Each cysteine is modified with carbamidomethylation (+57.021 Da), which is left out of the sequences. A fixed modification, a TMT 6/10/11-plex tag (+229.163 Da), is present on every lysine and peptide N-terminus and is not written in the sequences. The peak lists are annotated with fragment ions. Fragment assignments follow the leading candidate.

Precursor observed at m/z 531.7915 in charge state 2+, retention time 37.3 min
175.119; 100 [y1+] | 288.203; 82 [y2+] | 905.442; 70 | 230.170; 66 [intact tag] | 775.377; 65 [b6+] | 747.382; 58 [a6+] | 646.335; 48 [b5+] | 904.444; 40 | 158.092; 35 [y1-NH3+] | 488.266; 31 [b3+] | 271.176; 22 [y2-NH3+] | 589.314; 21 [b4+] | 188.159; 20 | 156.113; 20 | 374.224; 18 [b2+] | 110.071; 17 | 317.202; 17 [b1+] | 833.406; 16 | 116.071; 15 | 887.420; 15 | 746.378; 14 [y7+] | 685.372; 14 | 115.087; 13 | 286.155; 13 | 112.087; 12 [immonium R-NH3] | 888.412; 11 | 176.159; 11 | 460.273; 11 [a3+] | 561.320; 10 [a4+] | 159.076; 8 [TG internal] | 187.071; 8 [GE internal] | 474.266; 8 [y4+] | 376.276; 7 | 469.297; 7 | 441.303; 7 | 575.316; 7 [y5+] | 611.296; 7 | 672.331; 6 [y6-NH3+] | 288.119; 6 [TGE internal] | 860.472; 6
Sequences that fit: {"SGNTGELR": 0.99}
Chemical formula: C40[13C]4H76N13[15N]O16
Theoretical neutral mass: 1061.5668 Da
Mass error: +1.5 ppm
Share of listed intensity explained: 68%
Backbone bonds with an ion: 7 of 7
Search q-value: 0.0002
Protein: Gamma-interferon-inducible protein 16 (IFI16, Q16666)
Residues: 744-751
Order not shown by the fragments: none

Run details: Sample source (organism): Homo sapiens. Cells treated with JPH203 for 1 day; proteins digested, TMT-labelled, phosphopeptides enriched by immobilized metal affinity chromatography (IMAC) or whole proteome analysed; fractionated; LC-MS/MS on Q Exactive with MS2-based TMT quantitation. Sample conditions: strain: KKU-213; material: biliary tract cancer cells; extract: whole proteome. Cleavage enzyme: trypsin. These spectra were measured on Q Exactive.